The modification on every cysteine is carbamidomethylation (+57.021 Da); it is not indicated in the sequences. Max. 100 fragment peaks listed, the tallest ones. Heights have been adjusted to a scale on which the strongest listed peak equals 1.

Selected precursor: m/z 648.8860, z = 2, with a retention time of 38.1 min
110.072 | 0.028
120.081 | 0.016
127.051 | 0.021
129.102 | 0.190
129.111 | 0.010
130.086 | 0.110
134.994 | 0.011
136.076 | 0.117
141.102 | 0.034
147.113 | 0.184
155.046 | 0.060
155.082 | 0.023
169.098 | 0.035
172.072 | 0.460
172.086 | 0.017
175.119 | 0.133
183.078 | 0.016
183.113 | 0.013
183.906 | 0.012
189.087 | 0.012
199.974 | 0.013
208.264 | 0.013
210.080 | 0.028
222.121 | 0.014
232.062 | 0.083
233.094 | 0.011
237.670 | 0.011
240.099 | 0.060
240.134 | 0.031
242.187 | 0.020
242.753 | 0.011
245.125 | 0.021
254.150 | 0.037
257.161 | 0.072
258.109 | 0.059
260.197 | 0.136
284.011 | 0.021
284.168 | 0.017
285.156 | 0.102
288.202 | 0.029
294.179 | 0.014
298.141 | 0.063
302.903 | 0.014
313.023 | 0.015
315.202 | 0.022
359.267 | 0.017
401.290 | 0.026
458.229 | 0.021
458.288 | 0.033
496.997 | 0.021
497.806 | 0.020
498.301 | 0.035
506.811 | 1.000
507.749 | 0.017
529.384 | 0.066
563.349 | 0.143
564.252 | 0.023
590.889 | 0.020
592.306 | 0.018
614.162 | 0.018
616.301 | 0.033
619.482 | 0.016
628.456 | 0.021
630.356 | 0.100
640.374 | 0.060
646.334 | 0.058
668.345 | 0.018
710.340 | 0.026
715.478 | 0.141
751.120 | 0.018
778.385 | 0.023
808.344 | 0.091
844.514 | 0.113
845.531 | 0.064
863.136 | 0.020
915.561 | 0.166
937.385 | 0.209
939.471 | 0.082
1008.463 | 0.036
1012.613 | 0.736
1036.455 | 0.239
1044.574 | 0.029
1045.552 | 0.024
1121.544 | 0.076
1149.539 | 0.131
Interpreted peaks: 141.102: internal PA-CO | 155.046: b2-NH3 | 169.098: internal PA | 172.072: b2 | 175.119: y1 | 242.187: internal KI | 257.161: a3 | 285.156: b3 | 288.202: y2 | 298.141: internal PAE | 315.202: internal SVK | 401.290: y3 | 458.288: y8++ | 497.806: y9-H2O++ | 498.301: y9-NH3++ | 506.811: y9++ | 529.384: y4 | 563.349: y10++ | 628.456: y5 | 640.374: precursor-NH3++ | 715.478: y6 | 844.514: y7 | 915.561: y8 | 1012.613: y9
Best candidate: GNLPAESVKILR (0.99)
PTMs: none | Formula: C57H101N17O17 | Share of listed intensity explained: 56% | Bond coverage: 10 of 11 | Observed mass: 1295.757 Da | Order not fixed by the main ion series: G1-N2

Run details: Sample source (organism): Homo sapiens. Proteolysis was carried out with trypsin. Fragmented using HCD.